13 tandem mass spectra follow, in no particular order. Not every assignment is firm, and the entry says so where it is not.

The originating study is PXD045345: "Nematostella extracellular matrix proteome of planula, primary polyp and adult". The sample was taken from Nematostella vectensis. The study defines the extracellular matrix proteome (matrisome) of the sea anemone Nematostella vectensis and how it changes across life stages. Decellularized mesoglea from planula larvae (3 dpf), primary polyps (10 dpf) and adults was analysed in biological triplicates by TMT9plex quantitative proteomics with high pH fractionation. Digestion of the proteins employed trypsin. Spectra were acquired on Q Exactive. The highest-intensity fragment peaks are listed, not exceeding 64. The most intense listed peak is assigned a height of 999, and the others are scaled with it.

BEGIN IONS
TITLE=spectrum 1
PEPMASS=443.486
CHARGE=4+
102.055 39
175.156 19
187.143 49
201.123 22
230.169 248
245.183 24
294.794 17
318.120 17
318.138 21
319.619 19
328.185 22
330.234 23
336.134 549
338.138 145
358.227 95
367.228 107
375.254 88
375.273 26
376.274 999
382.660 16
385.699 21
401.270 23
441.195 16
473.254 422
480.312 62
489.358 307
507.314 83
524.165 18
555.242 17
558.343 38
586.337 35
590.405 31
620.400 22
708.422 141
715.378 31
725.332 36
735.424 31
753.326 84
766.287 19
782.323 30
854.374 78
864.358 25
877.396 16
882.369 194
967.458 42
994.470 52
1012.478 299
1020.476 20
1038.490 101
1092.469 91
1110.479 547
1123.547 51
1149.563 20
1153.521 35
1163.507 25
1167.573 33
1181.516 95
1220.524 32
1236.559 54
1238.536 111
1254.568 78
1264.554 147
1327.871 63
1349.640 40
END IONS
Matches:
#1 [TMT6plex]-QDIEELDATLK[TMT6plex] with a calcium ion in place of two protons (+37.947 Da); the site is not settled 90%
Peaks accounted for: {"y1": 376.274, "b7": 1110.479, "b2": 473.254, "y2": 489.358, "whole tag": 230.169, "b9-H2O": 1264.554, "b1": 358.227, "b8": 1181.516, "b7-H2O": 1092.469, "immonium E": 102.055, "a3": 558.343, "a8": 1153.521, "b3": 586.337, "y8-H2O": 1167.573, "y3": 590.405, "b4": 715.378, "b8-H2O": 1163.507, "y2^2": 245.183, "a1": 330.234}

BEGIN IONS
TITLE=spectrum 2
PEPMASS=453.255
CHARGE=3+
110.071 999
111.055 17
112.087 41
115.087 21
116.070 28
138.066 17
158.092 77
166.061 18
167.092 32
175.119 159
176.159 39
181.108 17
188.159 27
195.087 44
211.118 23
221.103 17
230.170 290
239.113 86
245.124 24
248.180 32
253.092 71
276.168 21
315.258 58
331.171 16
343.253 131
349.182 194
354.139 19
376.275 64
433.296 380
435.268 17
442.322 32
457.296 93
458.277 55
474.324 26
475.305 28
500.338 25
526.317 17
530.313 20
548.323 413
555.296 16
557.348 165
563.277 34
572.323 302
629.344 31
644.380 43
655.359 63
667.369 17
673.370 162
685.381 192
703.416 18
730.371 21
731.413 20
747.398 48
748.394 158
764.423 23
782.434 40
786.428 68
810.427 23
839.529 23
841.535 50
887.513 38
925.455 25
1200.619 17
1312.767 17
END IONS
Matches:
#1 [TMT6plex]-LNN[Deamidated]THDGK[TMT6plex] 75%
#2 [TMT6plex]-LN[Deamidated]NTHDGK[TMT6plex] 25%
Localization is not certain.
Peaks accounted for, taking the likeliest candidate: {"immonium H": 110.071, "y3": 548.323, "y2": 433.296, "b3": 572.323, "whole tag": 230.170, "y4": 685.381, "b4": 673.370, "b1": 343.253, "b2": 457.296, "int TH": 239.113, "int HD": 253.092, "y5": 786.428, "y1": 376.275, "b4-H2O": 655.359, "a1": 315.258, "a5": 782.434, "b6": 925.455, "int TH-CO": 211.118, "b5": 810.427, "y3-H2O": 530.313, "int N[Deamidated]TH": 354.139, "y4-H2O": 667.369, "int TH-H2O": 221.103, "b3-NH3": 555.296}

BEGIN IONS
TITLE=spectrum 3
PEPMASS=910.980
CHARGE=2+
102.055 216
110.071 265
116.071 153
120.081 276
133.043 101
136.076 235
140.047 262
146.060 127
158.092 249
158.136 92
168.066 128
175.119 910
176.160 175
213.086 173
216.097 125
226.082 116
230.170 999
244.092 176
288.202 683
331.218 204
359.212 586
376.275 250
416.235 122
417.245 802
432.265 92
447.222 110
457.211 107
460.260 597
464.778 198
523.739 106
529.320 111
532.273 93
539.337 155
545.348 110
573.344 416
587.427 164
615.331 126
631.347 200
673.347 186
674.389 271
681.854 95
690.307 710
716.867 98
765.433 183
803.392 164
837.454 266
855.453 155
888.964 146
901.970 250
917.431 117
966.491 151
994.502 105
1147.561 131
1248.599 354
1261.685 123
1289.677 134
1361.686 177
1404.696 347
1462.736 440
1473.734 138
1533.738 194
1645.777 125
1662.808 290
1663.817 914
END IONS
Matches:
#1 [TMT6plex]-ETITYEN[Ammonia-loss]LIDELR 70%
#2 another sequence or form 30%
Peaks accounted for: {"whole tag": 230.170, "y1": 175.119, "y3": 417.245, "y2": 288.202, "b2": 460.260, "b1": 359.212, "y12": 1462.736, "b3": 573.344, "y10": 1248.599, "b10": 1404.696, "b4": 674.389, "b5": 837.454, "p-H2O^2": 901.970, "y1-NH3": 158.092, "immonium Y": 136.076, "immonium E": 102.055, "a1": 331.218, "b11": 1533.738, "y11": 1361.686, "y7": 855.453, "b6": 966.491, "b9": 1289.677, "y9": 1147.561, "a9": 1261.685, "a3": 545.348, "y4": 532.273, "a2": 432.265}

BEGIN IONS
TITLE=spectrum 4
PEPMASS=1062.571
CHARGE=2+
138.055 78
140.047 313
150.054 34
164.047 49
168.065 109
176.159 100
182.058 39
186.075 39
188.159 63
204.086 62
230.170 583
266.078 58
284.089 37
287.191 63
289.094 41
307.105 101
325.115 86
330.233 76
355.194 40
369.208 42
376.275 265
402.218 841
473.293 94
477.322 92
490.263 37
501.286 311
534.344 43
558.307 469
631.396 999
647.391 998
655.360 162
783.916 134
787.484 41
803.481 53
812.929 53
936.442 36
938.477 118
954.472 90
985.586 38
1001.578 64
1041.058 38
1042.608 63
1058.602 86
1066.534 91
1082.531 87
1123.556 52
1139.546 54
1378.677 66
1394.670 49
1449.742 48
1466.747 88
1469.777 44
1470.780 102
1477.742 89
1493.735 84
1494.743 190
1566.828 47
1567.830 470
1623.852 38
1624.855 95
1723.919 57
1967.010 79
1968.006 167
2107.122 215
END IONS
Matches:
#1 [TMT6plex]-GDVGPPGEQGPTGVP[Oxidation]GTK[TMT6plex] 55%
#2 [TMT6plex]-GDVGPP[Oxidation]GEQGPTGVPGTK[TMT6plex] 15%
#3 another sequence or form 30%
Localization is not certain.
Peaks accounted for, taking the likeliest candidate: {"y4": 647.391, "b2": 402.218, "whole tag": 230.170, "b4": 558.307, "b3": 501.286, "y1": 376.275, "b5": 655.360, "y14^2": 783.916, "b8": 938.477, "a3": 473.293, "y2": 477.322, "b9": 1066.534, "b14": 1477.742, "y9": 1058.602, "b13": 1378.677, "y8": 1001.578, "b1": 287.191, "y6": 803.481, "b10": 1123.556, "a14": 1449.742, "y14": 1566.828, "y13": 1469.777, "y3": 534.344, "int PTGV": 355.194, "y15": 1623.852}

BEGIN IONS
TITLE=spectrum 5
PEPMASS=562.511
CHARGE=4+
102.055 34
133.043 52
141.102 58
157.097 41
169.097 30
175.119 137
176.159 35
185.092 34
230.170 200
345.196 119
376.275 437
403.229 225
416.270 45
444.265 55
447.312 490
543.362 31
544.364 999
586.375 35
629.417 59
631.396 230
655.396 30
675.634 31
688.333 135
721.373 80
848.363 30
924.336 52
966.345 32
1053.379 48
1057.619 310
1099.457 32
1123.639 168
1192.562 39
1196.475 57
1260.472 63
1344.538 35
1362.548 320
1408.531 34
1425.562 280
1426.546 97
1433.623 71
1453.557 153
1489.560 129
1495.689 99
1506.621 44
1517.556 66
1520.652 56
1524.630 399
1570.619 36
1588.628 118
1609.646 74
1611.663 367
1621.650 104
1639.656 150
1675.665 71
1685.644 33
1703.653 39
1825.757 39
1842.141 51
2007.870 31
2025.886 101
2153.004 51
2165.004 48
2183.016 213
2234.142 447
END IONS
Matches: not identified

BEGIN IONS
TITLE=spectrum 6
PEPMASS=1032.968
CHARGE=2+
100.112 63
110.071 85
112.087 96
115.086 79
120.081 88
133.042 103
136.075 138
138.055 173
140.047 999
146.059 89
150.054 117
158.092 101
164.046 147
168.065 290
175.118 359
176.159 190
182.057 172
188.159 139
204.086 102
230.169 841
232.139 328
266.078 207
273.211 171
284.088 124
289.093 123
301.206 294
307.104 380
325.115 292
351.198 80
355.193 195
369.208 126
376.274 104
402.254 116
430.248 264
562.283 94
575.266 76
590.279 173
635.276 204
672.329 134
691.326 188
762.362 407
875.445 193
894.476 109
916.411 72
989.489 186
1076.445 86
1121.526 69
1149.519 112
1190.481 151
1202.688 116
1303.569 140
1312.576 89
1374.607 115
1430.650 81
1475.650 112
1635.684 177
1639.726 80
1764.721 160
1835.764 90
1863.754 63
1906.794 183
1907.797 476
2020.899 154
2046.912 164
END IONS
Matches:
#1 [TMT6plex]-AEC[Carbamidomethyl]TALNC[Carbamidomethyl]YTW[Trp->Kynurenin]TEGR 85%
#2 another sequence or form 15%
Peaks accounted for: {"whole tag": 230.169, "b5": 762.362, "y1": 175.118, "y2": 232.139, "b1": 301.206, "b2": 430.248, "y5-NH3": 635.276, "b6": 875.445, "b4": 691.326, "b7": 989.489, "y13": 1635.684, "b3": 590.279, "a1": 273.211, "y14": 1764.721, "y9": 1190.481, "y10": 1303.569, "immonium Y": 136.075, "a2": 402.254, "y11": 1374.607, "b8": 1149.519, "y12": 1475.650, "immonium C(cam)": 133.042, "y1-NH3": 158.092, "immonium R-NH3": 112.087, "a3": 562.283, "b9": 1312.576, "y8": 1076.445, "y7": 916.411, "a8": 1121.526}

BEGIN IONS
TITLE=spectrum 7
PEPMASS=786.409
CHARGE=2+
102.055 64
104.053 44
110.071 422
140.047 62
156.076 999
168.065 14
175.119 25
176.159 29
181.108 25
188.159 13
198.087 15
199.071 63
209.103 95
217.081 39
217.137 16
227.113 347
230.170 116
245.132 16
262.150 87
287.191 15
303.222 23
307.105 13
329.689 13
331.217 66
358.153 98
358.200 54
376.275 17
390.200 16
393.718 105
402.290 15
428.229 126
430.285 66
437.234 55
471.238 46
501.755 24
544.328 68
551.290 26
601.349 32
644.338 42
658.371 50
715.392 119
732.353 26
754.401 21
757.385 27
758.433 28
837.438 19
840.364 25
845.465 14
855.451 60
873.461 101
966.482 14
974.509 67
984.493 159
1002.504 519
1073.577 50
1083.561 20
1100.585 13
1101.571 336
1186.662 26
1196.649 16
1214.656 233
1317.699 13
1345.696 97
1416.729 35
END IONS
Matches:
#1 [TMT6plex]-TVNGGGASEVLMAH 99%
Peaks accounted for: {"y1": 156.076, "b9": 1002.504, "immonium H": 110.071, "y2": 227.113, "b10": 1101.571, "b11": 1214.656, "b9-H2O": 984.493, "b6": 715.392, "whole tag": 230.170, "b8": 873.461, "y3": 358.153, "b12": 1345.696, "y2-H2O": 209.103, "b3": 544.328, "a9": 974.509, "b1": 331.217, "b2": 430.285, "immonium E": 102.055, "int SE-H2O": 199.071, "b8-H2O": 855.451, "b5": 658.371, "a10": 1073.577, "y4": 471.238, "immonium M": 104.053, "int SE": 217.081, "b13": 1416.729, "b4": 601.349, "a11": 1186.662, "a1": 303.222, "b10-H2O": 1083.561, "b11-H2O": 1196.649, "int LM": 245.132, "int LM-CO": 217.137, "a2": 402.290, "a8": 845.465, "a12": 1317.699}

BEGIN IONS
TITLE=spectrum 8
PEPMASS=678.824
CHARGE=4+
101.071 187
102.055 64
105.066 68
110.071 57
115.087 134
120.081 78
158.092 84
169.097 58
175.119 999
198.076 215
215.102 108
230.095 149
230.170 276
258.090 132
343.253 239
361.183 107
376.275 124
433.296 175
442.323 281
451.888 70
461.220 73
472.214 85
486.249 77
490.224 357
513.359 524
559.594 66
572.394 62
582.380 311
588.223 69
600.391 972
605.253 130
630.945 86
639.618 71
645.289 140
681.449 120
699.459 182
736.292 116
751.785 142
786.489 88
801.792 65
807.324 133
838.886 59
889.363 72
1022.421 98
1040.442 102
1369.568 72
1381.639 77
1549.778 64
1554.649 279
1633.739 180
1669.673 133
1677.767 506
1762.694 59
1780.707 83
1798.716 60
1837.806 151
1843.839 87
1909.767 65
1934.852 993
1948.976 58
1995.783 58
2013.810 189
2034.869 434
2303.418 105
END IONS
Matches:
#1 [TMT6plex]-LVASVSQEDGQPVLSQAMDEADR, carrying a calcium ion in place of two protons (+37.947 Da) at an undetermined site 90%
Peaks accounted for: {"y1": 175.119, "b4": 600.391, "b3": 513.359, "y4": 490.224, "b4-H2O": 582.380, "b2": 442.323, "whole tag": 230.170, "b1": 343.253, "y18": 2013.810, "immonium Q": 101.071, "b5": 699.459, "y7": 807.324, "y15": 1669.673, "y5": 605.253, "b5-H2O": 681.449, "y6": 736.292, "y3": 361.183, "y9": 1022.421, "b6": 786.489, "y4-H2O": 472.214, "y1-NH3": 158.092, "y16-H2O": 1780.707, "b11": 1381.639, "y5-NH3": 588.223, "y17-NH3": 1909.767, "immonium E": 102.055, "a4": 572.394, "y16": 1798.716, "y18-H2O": 1995.783}

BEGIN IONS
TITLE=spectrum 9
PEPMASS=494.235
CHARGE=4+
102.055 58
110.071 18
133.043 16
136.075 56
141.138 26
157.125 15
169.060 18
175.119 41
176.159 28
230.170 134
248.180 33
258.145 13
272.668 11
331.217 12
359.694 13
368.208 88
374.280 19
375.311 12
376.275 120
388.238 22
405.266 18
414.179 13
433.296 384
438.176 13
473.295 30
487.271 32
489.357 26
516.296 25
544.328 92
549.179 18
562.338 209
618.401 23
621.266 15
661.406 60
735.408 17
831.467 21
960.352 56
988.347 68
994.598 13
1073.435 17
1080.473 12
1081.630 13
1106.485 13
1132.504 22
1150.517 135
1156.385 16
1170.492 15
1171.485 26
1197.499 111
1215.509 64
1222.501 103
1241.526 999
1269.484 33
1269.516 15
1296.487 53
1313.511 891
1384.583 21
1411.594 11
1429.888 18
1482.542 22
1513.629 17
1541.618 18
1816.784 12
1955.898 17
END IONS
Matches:
#1 [TMT6plex]-TGQC[Carbamidomethyl]NC[Carbamidomethyl]LPDVEGK[TMT6plex], carrying a calcium ion in place of two protons (+37.947 Da) at an undetermined site 90%
Peaks accounted for: {"b9": 1313.511, "y2": 433.296, "y3": 562.338, "whole tag": 230.170, "y1": 376.275, "y3-H2O": 544.328, "y4": 661.406, "immonium E": 102.055, "b9-NH3": 1296.487, "b3": 516.296, "b2": 388.238, "b11": 1541.618, "a11": 1513.629, "immonium C(cam)": 133.043, "b1": 331.217, "y3-H2O^2": 272.668}

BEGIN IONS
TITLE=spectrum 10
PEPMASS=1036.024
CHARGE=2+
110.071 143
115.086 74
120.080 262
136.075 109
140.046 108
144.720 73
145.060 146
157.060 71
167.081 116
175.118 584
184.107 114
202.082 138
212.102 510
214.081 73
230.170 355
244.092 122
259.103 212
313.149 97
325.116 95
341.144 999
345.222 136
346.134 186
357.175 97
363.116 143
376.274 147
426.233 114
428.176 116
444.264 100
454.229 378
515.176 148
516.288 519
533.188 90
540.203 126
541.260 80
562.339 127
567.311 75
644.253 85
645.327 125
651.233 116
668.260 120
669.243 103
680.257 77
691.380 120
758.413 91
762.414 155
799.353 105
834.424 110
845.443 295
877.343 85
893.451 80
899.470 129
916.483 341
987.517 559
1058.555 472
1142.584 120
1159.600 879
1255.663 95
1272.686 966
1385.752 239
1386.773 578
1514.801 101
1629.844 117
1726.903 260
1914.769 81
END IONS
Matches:
#1 SGNSPNEILTAAASLEGNGIR 99%
Peaks accounted for: {"int PNE": 341.144, "y13": 1272.686, "y12": 1159.600, "y1": 175.118, "y10": 987.517, "y5": 516.288, "int PN": 212.102, "y11": 1058.555, "int PNEI": 454.229, "y9": 916.483, "y8": 845.443, "b3": 259.103, "b4": 346.134, "b2": 145.060, "int NS": 202.082, "y3": 345.222, "b6-NH3": 540.203, "y6": 645.327, "int NE": 244.092, "y12-NH3": 1142.584, "b7-H2O": 668.260, "int SPNE": 428.176, "int PN-CO": 184.107, "b8": 799.353, "b7-NH3": 669.243, "y15": 1514.801, "int NEI": 357.175, "y13-NH3": 1255.663, "y7": 758.413, "int PNEIL": 567.311}

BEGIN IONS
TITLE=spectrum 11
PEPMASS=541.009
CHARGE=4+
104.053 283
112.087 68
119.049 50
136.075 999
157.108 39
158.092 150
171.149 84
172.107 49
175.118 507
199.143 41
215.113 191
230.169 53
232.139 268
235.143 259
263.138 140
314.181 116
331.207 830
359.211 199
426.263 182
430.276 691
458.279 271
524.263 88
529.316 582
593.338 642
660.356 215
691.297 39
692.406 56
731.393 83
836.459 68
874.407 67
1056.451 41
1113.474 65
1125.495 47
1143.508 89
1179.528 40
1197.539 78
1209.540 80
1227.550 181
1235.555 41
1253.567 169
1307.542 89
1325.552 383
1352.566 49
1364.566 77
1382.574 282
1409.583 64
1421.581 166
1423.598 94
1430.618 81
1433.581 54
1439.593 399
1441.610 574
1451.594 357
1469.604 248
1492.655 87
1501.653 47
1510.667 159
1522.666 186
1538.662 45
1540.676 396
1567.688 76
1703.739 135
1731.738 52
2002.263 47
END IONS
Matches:
#1 [TMT6plex]-EVAMASAEGPDGSVYVVGR plus a calcium ion in place of two protons (+37.947 Da), site not determined 90%
Peaks accounted for: {"immonium Y": 136.075, "y3": 331.207, "y4": 430.276, "y5": 593.338, "b3": 529.316, "a13": 1441.610, "y1": 175.118, "b11": 1325.552, "b13-H2O": 1451.594, "immonium M": 104.053, "b12": 1382.574, "b2": 458.279, "y2": 232.139, "int VY-CO": 235.143, "b13": 1469.604, "b4": 660.356, "b1": 359.211, "y2-NH3": 215.113, "y1-NH3": 158.092, "int VY": 263.138, "y17": 1703.739, "y3-NH3": 314.181, "b11-H2O": 1307.542, "int VV-CO": 171.149, "b5": 731.393, "y14": 1430.618, "b12-H2O": 1364.566, "immonium R-NH3": 112.087, "y8": 836.459, "b9": 1113.474, "y6": 692.406, "whole tag": 230.169, "b15": 1731.738, "y15": 1501.653, "b8": 1056.451, "int VV": 199.143, "y1-H2O": 157.108}

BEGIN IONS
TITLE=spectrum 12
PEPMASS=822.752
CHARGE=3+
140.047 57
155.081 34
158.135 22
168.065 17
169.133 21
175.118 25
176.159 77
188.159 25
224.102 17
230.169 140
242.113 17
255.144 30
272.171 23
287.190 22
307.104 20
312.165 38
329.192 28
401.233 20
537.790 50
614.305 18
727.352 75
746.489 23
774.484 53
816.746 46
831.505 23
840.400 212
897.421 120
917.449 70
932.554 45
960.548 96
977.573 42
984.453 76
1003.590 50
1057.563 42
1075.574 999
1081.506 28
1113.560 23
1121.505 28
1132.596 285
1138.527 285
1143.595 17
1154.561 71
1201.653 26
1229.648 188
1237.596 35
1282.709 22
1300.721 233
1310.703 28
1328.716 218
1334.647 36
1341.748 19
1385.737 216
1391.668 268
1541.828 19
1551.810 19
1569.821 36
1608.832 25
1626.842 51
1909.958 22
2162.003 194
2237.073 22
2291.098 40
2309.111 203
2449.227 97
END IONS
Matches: not identified

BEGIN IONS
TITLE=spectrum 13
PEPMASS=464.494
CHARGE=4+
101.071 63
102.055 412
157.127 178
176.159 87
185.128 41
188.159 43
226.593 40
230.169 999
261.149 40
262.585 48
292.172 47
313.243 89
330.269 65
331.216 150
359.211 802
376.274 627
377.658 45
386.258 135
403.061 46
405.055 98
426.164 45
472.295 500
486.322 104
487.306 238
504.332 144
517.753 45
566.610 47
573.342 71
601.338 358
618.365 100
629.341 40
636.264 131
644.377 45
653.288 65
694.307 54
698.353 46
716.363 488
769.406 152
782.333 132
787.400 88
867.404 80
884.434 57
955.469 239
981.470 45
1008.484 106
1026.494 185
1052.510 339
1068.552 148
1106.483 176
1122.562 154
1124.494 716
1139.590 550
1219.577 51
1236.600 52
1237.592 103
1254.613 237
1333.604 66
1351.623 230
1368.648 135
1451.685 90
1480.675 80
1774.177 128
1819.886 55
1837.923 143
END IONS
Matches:
#1 [TMT6plex]-ELEDALADLNQK[TMT6plex] + a calcium ion in place of two protons (+37.947 Da) (site open) 90%
Peaks accounted for: {"whole tag": 230.169, "b1": 359.211, "b8": 1124.494, "y1": 376.274, "y8": 1139.590, "b2": 472.295, "b4": 716.363, "immonium E": 102.055, "b3": 601.338, "y6": 955.469, "y2-NH3": 487.306, "y9": 1254.613, "b10": 1351.623, "b8-H2O": 1106.483, "y8-NH3": 1122.562, "a1": 331.216, "y7": 1068.552, "y2": 504.332, "y2-H2O": 486.322, "b5": 787.400, "y5-NH3": 867.404, "a3": 573.342, "b10-H2O": 1333.604, "immonium Q": 101.071, "y5": 884.434, "y9-H2O": 1236.600, "b9-H2O": 1219.577, "b4-H2O": 698.353, "int AL": 185.128}